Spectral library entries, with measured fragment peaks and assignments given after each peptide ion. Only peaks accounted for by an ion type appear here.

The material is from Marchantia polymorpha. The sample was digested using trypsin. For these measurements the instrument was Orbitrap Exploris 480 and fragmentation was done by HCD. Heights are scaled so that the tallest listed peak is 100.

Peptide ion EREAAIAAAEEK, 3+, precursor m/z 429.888
129.102:43 [y1-H2O]
130.086:22 [y1-NH3]
143.081:21 [internal-AA]
147.113:33 [y1]
157.133:15 [internal-AI-CO]
173.092:8 [internal-EA-CO]
185.128:9 [internal-AI]
201.087:18 [internal-EA]
214.118:8 [internal-AAA]
258.144:35 [y2-H2O]
259.092:4 [internal-EE]
269.124:4 [b2-NH3]
272.123:8 [internal-EAA]
276.155:33 [y2]
330.129:5 [internal-AEE]
343.160:6 [internal-AAAE]
387.186:16 [y3-H2O]
401.166:3 [internal-AAEE]
405.198:9 [y3]
415.192:7 [b3]
458.232:7 [a4]
468.218:3 [b4-H2O]
476.234:28 [y4]
486.229:24 [b4]
529.272:39 [a5]
547.271:34 [y5]
557.266:100 [b5]
618.308:40 [y6]
642.357:21 [a6]
670.350:31 [b6]
713.393:4 [a7]
741.388:8 [b7]
Probability correct: 99%

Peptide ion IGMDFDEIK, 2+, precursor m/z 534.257
120.081:61 [immonium F]
129.102:22 [y1-H2O]
130.086:16 [y1-NH3]
143.118:17 [a2]
147.113:29 [y1]
161.074:6 [internal-GM-CO]
171.113:35 [b2]
189.069:4 [internal-GM]
235.107:3 [internal-DF-CO]
245.076:11 [internal-DE]
247.074:7 [internal-MD]
260.196:18 [y2]
263.102:11 [internal-DF]
304.095:10 [internal-GMD]
371.228:11 [y3-H2O]
378.129:13 [internal-DFD]
389.239:9 [y3]
392.145:11 [internal-FDE]
504.266:13 [y4]
507.171:14 [internal-DFDE]
509.167:5 [internal-MDFD]
651.334:23 [y5]
766.360:35 [y6]
780.322:3 [a7]
808.310:5 [b7]
897.400:21 [y7]
936.415:3 [y8-H2O]
954.422:100 [y8]
Probability correct: 99%

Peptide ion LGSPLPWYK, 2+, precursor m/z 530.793
129.102:13 [y1-H2O]
130.086:8 [y1-NH3]
136.075:7 [immonium Y]
143.118:10 [a2]
145.060:5 [internal-GS]
147.112:16 [y1]
157.097:8 [internal-SP-CO]
159.091:3 [immonium W]
167.082:4 [internal-SP-H2O]
171.113:36 [b2]
183.149:23 [internal-PL-CO]
185.092:9 [internal-SP]
211.144:11 [internal-PL]
224.103:3 [internal-GSP-H2O]
230.149:2 [a3]
240.133:2 [b3-H2O]
242.113:2 [internal-GSP]
256.144:8 [internal-PW-CO]
258.145:9 [b3]
280.165:14 [internal-SPL-H2O]
284.139:25 [internal-PW]
292.164:3 [y2-H2O]
297.157:4 [y4++]
298.176:2 [internal-SPL]
310.176:21 [y2]
337.187:2 [b4-H2O]
397.222:2 [internal-LPW]
402.225:8 [y6++]
436.736:6 [y7-H2O++]
447.202:14 [internal-PWY]
465.247:5 [y8-H2O++]
494.275:2 [internal-PLPW]
496.254:8 [y3]
575.296:2 [y4-H2O]
593.307:100 [y4]
657.339:3 [internal-PLPWY]
706.391:13 [y5]
803.444:24 [y6]
890.475:6 [y7]
929.486:4 [y8-H2O]
947.497:18 [y8]
Probability correct: 99%

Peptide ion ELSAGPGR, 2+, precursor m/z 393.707
127.086:3 [internal-GP-CO]
129.066:6 [internal-AG]
131.081:17 [internal-SA-CO]
141.066:4 [internal-SA-H2O]
155.081:4 [internal-GP]
158.093:2 [y1-NH3]
159.076:11 [internal-SA]
175.119:11 [y1]
193.611:3 [y4++]
215.139:69 [a2]
216.096:2 [internal-SAG]
225.123:13 [b2-H2O]
232.139:5 [y2]
243.133:7 [b2]
272.645:6 [y6++]
312.155:10 [b3-H2O]
329.193:22 [y3]
369.187:13 [y4-NH3]
386.214:82 [y4]
457.251:32 [y5]
526.272:4 [y6-H2O]
527.261:3 [y6-NH3]
544.283:100 [y6]
657.367:2 [y7]
Probability correct: 99%

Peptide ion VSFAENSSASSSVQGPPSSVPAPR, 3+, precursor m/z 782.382
120.081:24 [immonium F]
127.086:20 [internal-GP-CO]
155.081:14 [internal-GP]
158.092:3 [y1-NH3]
159.076:3 [internal-SA]
159.113:10 [a2]
169.097:3 [b2-H2O]
175.119:3 [y1]
185.092:4 [internal-PS]
186.087:5 [internal-QG]
187.107:9 [b2]
201.087:3 [internal-AE]
219.112:3 [internal-FA]
220.634:4 [y4++]
226.082:3 [internal-EN-H2O]
228.134:5 [internal-VQ]
235.107:3 [internal-SF]
244.093:4 [internal-EN]
252.134:5 [internal-GPP]
255.145:6 [y2-NH3]
272.171:11 [y2]
297.155:4 [internal-SVQ-H2O]
306.145:3 [internal-SFA]
315.130:3 [internal-AEN]
315.165:4 [internal-SVQ]
316.165:10 [b3-H2O]
334.176:3 [b3]
343.209:4 [y3]
405.213:4 [b4]
405.726:17 [y8++]
423.236:3 [y4-NH3]
440.261:64 [y4]
454.253:78 [y9++]
534.255:5 [b5]
537.787:9 [y11-H2O++]
539.327:9 [y5]
626.362:17 [y6]
631.277:3 [b6-NH3]
648.297:4 [b6]
713.392:17 [y7]
717.321:3 [b7-H2O]
735.332:4 [b7]
804.351:5 [b8-H2O]
810.445:79 [y8]
822.359:4 [b8]
889.488:3 [y9-H2O]
890.478:3 [y9-NH3]
893.401:7 [b9]
907.498:76 [y9]
947.497:3 [y10-NH3]
962.422:5 [b10-H2O]
963.410:3 [b10-NH3]
964.519:100 [y10]
980.432:4 [b10]
1074.572:4 [y11-H2O]
1075.554:15 [y11-NH3]
1092.578:41 [y11]
1136.485:4 [b12-H2O]
1137.486:4 [b12-H2O M+1]
1191.653:4 [y12]
1235.550:3 [b13-H2O]
Probability correct: 99%